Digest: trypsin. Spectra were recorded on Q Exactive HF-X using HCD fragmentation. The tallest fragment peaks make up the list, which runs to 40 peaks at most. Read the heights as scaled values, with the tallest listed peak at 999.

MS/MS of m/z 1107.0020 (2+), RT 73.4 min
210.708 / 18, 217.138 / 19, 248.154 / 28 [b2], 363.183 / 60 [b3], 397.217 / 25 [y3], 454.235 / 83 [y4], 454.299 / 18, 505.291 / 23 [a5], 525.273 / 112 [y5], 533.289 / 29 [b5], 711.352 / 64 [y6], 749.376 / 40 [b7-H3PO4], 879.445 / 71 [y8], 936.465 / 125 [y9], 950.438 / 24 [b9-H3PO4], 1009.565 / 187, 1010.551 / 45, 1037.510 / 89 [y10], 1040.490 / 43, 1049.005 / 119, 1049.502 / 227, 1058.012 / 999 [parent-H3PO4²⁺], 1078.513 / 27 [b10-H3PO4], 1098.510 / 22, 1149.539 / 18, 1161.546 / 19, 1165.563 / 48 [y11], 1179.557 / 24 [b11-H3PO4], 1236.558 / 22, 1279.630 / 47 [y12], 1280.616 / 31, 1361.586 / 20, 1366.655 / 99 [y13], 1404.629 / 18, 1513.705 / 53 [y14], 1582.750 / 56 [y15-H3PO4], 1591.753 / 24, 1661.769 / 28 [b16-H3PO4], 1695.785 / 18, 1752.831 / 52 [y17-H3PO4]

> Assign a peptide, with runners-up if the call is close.
  K[Label:2H(4)]DDGIS[Phospho]FSNQTGPAWAGSER[Label:13C(6)] (98%)